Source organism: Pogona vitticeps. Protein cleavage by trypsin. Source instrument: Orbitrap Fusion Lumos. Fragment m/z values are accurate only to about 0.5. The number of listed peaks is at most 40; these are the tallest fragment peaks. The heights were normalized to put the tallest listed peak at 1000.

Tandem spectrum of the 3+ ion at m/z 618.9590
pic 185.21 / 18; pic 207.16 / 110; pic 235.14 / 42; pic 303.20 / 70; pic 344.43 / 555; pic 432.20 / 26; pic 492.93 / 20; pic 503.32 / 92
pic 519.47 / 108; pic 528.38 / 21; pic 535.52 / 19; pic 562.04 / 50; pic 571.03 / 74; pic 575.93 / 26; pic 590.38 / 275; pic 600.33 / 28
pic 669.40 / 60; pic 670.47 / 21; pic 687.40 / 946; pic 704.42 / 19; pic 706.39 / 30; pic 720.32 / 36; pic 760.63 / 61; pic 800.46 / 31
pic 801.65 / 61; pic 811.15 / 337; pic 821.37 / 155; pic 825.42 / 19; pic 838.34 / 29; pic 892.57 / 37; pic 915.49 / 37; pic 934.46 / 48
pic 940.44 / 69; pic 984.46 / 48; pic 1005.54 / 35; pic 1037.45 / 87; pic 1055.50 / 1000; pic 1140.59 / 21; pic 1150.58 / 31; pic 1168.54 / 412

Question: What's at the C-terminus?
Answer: Arginine [R].

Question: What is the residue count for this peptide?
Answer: It has 16 residues.

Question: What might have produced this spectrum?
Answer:
1. AYTGREFDDLPSAEQR | 0.99

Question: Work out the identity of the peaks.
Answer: 303.20: y2, 432.20: y3, 503.32: y4, 590.38: y5, 687.40: y6, 344.43: y6++, 800.46: y7, 915.49: y8, 760.63: y13++, 811.15: y14++, 892.57: y15++, 235.14: b2, 825.42: b7, 940.44: b8, 1055.50: b9, 528.38: b9++, 1168.54: b10, 669.40: y6-H2O, 1037.45: b9-H2O, 519.47: b9-H2O++, 1150.58: b10-H2O, 575.93: b10-H2O++, 207.16: a2, 670.47: y6-H2O iso1

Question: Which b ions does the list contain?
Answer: b2, b7, b8, b9 and b10.

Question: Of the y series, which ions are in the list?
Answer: y2, y3, y4, y5, y6, y7, y8, y13, y14 and y15.

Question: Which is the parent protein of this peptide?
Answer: Calcium-transporting ATPase (ATP2A1, A0ABM5GSL3), residues 652 to 667.